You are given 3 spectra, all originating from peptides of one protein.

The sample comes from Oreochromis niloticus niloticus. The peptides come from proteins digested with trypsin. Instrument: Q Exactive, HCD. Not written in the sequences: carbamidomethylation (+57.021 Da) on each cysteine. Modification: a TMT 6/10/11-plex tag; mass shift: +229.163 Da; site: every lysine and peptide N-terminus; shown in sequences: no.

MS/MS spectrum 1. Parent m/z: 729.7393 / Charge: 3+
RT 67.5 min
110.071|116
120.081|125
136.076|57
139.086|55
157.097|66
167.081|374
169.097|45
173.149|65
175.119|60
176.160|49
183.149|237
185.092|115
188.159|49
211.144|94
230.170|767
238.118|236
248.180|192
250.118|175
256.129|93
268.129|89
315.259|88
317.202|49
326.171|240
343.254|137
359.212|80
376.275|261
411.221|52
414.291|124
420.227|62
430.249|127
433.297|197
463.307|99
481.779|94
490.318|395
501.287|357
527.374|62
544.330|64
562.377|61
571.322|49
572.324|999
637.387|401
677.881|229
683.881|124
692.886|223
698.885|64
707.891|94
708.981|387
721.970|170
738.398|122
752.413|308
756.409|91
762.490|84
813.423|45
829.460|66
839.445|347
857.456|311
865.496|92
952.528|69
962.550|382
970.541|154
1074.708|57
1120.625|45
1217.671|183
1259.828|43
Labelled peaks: imm F = 120.081, PS-CO internal = 157.097, PS-H2O internal = 167.081, AP internal = 169.097, IP-CO internal = 183.149, PS internal = 185.092, IP internal = 211.144, whole tag = 230.170, APS-H2O internal = 238.118, APS internal = 256.129, PLD internal = 326.171, b1 = 359.212, y1 = 376.275, b2 = 430.249, y2 = 433.297, y7^2+ = 481.779, y3 = 490.318, b3 = 501.287, a4 = 544.330, b4 = 572.324, y4 = 637.387, y12-NH3^2+ = 707.891, b6-H2O = 738.398, y5 = 752.413, b6 = 756.409, a7 = 829.460, b7-H2O = 839.445, b7 = 857.456, y6 = 865.496, b8-H2O = 952.528, y7 = 962.550, b8 = 970.541, y9 = 1120.625, y10 = 1217.671
Top candidate: EAAAPSTIPSAPLDFGGK
Confidence: secure

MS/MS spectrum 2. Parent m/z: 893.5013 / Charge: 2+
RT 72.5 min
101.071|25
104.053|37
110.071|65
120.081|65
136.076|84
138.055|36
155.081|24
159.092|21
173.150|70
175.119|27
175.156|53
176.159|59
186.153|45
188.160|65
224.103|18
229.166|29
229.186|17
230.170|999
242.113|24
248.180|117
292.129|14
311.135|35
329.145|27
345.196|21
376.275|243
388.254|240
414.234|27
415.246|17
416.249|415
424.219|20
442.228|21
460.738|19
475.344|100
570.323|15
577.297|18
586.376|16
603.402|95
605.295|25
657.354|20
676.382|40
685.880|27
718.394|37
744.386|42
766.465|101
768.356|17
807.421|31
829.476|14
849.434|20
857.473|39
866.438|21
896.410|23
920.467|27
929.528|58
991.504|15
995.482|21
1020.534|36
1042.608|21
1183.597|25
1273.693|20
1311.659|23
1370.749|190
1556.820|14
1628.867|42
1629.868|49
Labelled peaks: imm Q = 101.071, imm Y = 136.076, PG internal = 155.081, imm W = 159.092, PGS-H2O internal = 224.103, whole tag = 230.170, PGS internal = 242.113, YQ internal = 292.129, PGSS internal = 329.145, y1 = 376.275, a1 = 388.254, b1 = 416.249, PGSSL internal = 442.228, y2 = 475.344, b3 = 570.323, y3-NH3 = 586.376, y3 = 603.402, PGSSLY internal = 605.295, b4 = 657.354, y10^2+ = 685.880, b5 = 744.386, y4 = 766.465, a6 = 829.476, b6 = 857.473, y5 = 929.528, b7 = 1020.534, y6 = 1042.608, b8 = 1183.597, y9 = 1273.693, b9 = 1311.659, y10 = 1370.749
Top candidate: WPGSSLYYQVK
Confidence: secure

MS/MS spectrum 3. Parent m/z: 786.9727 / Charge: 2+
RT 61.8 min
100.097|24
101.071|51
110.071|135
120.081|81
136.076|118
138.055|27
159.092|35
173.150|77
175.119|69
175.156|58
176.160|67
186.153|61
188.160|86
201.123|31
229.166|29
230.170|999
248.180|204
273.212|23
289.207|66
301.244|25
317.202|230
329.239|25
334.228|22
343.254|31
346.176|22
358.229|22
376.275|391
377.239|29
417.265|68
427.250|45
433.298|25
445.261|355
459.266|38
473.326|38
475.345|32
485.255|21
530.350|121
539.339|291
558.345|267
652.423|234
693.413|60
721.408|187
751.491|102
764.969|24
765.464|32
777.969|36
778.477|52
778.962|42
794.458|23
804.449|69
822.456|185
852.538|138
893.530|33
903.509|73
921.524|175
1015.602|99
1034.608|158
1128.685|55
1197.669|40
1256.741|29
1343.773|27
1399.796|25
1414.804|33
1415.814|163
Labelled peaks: imm Q = 101.071, imm Y = 136.076, TV internal = 201.123, whole tag = 230.170, a1 = 289.207, b1 = 317.202, y1 = 376.275, a2 = 417.265, b2-H2O = 427.250, b2 = 445.261, a3 = 530.350, y2 = 539.339, b3 = 558.345, y3 = 652.423, a4 = 693.413, b4 = 721.408, y4 = 751.491, parent-H2O^2+ = 777.969, parent-H2O^2+ 13C = 778.477, a5 = 794.458, b5-H2O = 804.449, b5 = 822.456, y5 = 852.538, a6 = 893.530, b6-H2O = 903.509, b6 = 921.524, y6 = 1015.602, b7 = 1034.608, y7 = 1128.685, b8 = 1197.669, y8 = 1256.741
Top candidate: SQLYTVIYK
Confidence: secure

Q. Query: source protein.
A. Delta(14)-sterol reductase LBR (LBR, I3JZS4).

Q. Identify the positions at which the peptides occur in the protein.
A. WPGSSLYYQVK (16-26), SQLYTVIYK (34-42), EAAAPSTIPSAPLDFGGK (199-216).

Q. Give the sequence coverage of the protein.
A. The protein has 620 residues and they cover 38 of them (6%).